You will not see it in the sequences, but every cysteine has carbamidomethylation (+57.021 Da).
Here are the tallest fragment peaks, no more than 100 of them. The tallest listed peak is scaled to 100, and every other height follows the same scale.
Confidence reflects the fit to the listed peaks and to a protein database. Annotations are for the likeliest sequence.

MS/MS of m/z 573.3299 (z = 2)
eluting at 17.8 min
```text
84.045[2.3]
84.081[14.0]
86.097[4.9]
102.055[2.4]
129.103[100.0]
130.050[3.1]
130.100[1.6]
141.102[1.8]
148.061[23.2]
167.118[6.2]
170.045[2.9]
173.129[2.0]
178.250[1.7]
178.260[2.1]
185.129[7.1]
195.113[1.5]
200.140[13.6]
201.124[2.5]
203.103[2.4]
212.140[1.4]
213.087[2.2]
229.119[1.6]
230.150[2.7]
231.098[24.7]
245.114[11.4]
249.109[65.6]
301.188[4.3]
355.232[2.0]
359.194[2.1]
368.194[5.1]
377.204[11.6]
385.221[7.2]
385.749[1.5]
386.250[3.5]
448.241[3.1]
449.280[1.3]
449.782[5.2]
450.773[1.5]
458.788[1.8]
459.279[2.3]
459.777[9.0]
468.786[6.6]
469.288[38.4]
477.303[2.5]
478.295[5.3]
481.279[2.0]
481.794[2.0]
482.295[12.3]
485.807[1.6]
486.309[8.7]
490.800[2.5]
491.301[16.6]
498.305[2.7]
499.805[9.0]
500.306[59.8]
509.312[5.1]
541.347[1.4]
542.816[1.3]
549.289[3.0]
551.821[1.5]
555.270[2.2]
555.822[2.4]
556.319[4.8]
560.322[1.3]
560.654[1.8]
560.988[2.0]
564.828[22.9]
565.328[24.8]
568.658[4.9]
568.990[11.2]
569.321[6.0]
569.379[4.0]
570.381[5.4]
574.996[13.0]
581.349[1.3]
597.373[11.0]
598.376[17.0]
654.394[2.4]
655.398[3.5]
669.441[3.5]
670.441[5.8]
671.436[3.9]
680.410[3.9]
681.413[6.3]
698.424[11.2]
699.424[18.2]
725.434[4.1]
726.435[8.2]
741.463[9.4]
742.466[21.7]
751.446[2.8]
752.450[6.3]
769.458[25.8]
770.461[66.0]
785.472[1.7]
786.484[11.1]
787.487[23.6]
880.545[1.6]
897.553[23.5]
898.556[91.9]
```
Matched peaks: y1 (148.061), y2 (249.109), y3 (377.204), y4 (448.241), y5 (549.289), y8^2 (459.279), b2 (229.119), b3 (385.221), b4 (498.305), b5 (597.373), b6 (698.424), b7 (769.458), b8 (897.553), b8^2 (449.280), b9^2 (499.805), y1-H2O (130.050), y2-H2O (231.098), y3-H2O (359.194), b3-NH3 (368.194), b4-NH3 (481.279), b6-H2O (680.410), b7-H2O (751.446), b9-H2O^2 (490.800), a2 (201.124), a5 (569.379), a7 (741.463), int. TAK (301.188), imm(E-H2O) (84.045), imm(K-NH3) (84.081), imm(L/I) (86.097), imm(E) (102.055)
Top candidate: LDRLVTAKTE, probability 99%
Modifications: none
Chemical formula: C49H88N14O17
Theoretical neutral mass: 1144.6452 Da
Error: +0.1 ppm
Share of listed intensity explained: 28%
Backbone bonds with an ion: 8 of 9
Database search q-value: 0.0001

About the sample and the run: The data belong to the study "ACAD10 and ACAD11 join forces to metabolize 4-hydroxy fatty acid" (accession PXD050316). This one is from Homo sapiens. Sample conditions: material: cell lysate affinity pull-down; extract: anti-HA pull-down. The digest was prepared with Glu-C. Acquisition: HCD on Orbitrap Fusion Lumos.